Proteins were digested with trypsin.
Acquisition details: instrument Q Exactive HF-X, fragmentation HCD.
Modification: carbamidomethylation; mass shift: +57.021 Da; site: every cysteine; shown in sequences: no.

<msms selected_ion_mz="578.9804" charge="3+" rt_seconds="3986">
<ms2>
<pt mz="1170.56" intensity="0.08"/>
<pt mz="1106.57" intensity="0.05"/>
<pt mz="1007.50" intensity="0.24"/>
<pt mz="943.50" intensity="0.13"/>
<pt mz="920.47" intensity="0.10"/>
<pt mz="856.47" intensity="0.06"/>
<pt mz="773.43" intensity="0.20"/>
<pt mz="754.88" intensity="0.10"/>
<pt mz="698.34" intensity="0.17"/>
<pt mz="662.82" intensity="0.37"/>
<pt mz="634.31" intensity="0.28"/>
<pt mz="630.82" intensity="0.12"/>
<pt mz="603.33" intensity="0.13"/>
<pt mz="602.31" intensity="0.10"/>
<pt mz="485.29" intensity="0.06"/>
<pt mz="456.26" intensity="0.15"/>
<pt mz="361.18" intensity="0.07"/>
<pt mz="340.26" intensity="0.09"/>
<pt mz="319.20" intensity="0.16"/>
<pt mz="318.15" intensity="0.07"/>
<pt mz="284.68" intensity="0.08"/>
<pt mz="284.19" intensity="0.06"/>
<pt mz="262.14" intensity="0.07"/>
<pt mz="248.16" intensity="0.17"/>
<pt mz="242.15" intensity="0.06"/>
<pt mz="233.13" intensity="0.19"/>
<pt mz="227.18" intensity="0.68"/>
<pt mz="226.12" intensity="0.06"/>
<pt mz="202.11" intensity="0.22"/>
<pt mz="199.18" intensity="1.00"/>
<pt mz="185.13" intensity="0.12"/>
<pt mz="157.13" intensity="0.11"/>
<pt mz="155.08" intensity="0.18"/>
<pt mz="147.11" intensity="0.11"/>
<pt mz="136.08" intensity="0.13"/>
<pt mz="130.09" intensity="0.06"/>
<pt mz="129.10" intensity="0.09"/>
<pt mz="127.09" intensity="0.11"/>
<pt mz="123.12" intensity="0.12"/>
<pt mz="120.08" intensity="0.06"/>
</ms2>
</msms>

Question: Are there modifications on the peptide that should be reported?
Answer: Yes, the following: oxidation on M9.

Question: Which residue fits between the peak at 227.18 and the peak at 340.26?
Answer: A difference of 113.08 is observed; it matches leucine or isoleucine (L/I), residue mass 113.08.

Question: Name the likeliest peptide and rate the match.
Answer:
#1 LLLAGPYSM[+15.9949]GLFHATK, 99%

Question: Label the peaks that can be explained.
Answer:
mz,ion
120.08,Imm-F
127.09,int(GP-CO)
129.10,y1-H2O
130.09,y1-NH3
136.08,Imm-Y
147.11,y1
155.08,int(GP)
157.13,int(LA-CO)
185.13,int(LA)
199.18,a2
226.12,int(AGP)
227.18,b2
242.15,int(LAG)
248.16,y2
318.15,int(GPY)
319.20,y3
340.26,b3
456.26,y4
602.31,y11-CH4SO++
603.33,y5
630.82,y12-CH4SO++
634.31,y11++
662.82,y12++
698.34,y13++
754.88,y14++
773.43,y7
856.47,y8-CH4SO
920.47,y8
943.50,y9-CH4SO
1007.50,y9
1106.57,y10-CH4SO
1170.56,y10

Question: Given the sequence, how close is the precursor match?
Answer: Theoretical m/z = 578.9798, thus error = +1.1 ppm.

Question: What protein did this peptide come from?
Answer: Uncharacterized protein (Esi_0090_0052, D8LTY0), residues 226 to 241.

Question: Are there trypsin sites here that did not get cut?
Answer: No site was missed.